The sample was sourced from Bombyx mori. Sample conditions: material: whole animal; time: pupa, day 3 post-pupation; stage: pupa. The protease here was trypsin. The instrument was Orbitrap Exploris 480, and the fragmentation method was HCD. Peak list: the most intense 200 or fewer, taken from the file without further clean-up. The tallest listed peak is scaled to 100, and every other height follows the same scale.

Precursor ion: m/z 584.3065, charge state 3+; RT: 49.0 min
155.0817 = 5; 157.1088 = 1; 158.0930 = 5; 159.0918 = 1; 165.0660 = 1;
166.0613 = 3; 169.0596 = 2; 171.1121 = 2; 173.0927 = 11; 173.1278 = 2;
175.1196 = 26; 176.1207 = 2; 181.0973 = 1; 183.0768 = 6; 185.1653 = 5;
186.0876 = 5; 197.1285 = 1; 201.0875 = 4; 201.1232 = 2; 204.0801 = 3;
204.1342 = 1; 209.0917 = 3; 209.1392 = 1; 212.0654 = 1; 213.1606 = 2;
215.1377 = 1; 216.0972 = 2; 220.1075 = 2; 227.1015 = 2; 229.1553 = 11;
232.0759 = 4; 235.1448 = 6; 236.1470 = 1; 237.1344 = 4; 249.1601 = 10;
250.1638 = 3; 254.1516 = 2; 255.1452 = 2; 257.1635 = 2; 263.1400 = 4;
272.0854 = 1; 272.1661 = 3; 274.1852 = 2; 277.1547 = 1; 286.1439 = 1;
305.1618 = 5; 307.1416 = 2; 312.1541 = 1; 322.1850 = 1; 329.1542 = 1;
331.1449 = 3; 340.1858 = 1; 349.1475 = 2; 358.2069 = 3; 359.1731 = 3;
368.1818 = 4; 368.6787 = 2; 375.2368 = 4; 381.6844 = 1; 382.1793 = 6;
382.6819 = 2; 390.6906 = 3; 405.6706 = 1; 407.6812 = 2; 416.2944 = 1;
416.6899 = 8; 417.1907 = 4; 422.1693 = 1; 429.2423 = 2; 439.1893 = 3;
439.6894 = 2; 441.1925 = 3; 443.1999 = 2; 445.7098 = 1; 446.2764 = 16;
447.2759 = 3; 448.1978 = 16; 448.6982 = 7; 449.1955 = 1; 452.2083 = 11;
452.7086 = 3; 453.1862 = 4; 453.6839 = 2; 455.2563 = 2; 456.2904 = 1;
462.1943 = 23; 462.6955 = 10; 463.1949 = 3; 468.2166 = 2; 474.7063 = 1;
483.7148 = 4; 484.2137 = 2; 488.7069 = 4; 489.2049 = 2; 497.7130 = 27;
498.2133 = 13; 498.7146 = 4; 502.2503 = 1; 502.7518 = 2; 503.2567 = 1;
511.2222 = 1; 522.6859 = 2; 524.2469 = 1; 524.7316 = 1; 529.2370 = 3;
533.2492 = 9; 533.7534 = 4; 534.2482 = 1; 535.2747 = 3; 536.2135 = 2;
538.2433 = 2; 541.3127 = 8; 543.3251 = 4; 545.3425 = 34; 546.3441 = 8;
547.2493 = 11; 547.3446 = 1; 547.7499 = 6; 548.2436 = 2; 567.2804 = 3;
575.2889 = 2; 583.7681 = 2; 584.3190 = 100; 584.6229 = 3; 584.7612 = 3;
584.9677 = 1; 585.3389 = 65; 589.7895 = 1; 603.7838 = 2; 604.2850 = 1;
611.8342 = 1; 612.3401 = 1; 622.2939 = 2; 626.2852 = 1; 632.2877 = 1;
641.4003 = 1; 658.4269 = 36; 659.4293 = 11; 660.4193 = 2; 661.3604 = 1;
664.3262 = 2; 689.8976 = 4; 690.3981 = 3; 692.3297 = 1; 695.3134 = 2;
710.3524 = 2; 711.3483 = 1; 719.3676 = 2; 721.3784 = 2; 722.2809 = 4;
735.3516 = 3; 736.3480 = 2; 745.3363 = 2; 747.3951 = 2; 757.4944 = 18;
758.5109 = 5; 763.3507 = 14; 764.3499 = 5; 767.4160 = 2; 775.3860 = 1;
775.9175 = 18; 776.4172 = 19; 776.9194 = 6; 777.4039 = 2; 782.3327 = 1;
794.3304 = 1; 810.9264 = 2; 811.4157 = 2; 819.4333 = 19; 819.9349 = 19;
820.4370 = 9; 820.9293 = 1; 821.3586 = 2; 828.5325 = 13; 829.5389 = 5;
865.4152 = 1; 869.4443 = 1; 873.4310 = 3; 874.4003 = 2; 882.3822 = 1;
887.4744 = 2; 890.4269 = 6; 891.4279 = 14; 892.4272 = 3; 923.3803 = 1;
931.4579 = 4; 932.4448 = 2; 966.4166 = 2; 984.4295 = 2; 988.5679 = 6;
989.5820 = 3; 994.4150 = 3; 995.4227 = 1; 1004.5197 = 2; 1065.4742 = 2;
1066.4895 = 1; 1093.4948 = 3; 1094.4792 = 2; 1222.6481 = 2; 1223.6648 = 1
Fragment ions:
175.1196  y1
274.1852  y2
375.2368  y3
446.2764  y4
545.3425  y5
658.4269  y6
757.4944  y7
828.5325  y8
988.5679  y9
689.8976  y12^2
775.9175  y14^2
819.4333  y15^2
201.0875  b2
529.2370  b5
626.2852  b6
763.3507  b7
382.1793  b7^2
923.3803  b8
462.1943  b8^2
994.4150  b9
497.7130  b9^2
1093.4948  b10
547.2493  b10^2
603.7838  b11^2
157.1088  y1-18
158.0930  y1-17
257.1635  y2-17
358.2069  y3-17
429.2423  y4-17
641.4003  y6-17
810.9264  y15-17^2
183.0768  b2-18
511.2222  b5-18
745.3363  b7-18
453.1862  b8-18^2
488.7069  b9-18^2
538.2433  b10-18^2
173.0927  a2
735.3516  a7
171.1121  int AV
173.1278  int TV-28
185.1653  int VI-28
201.1232  int TV
204.0801  int C(cam)A-28
213.1606  int VI
232.0759  int C(cam)A
331.1449  int C(cam)AV
176.1207  y1 M+1
382.6819  b7^2 M+1
447.2759  y4 M+1
453.6839  b8-18^2 M+1
462.6955  b8^2 M+1
463.1949  b8^2 M+2
489.2049  b9-18^2 M+1
498.2133  b9^2 M+1
498.7146  b9^2 M+2
546.3441  y5 M+1
547.3446  y5 M+2
547.7499  b10^2 M+1
604.2850  b11^2 M+1
659.4293  y6 M+1
690.3981  y12^2 M+1
764.3499  b7 M+1
776.4172  y14^2 M+1
776.9194  y14^2 M+2
819.9349  y15^2 M+1
820.4370  y15^2 M+2
829.5389  y8 M+1
995.4227  b9 M+1
Proposed peptides:
1. (ac)-ASGDRPHC(cam)AVIVATVR - 0.90
Modifications: acetylation on the N-terminus and carbamidomethylation on C8
Calculated monoisotopic mass: 1749.8944 Da
Mass error: +1.8 ppm
Intensity explained: 49%
Bonds covered: 14 of 15
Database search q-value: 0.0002
Residues whose order the peaks leave open: G3-D4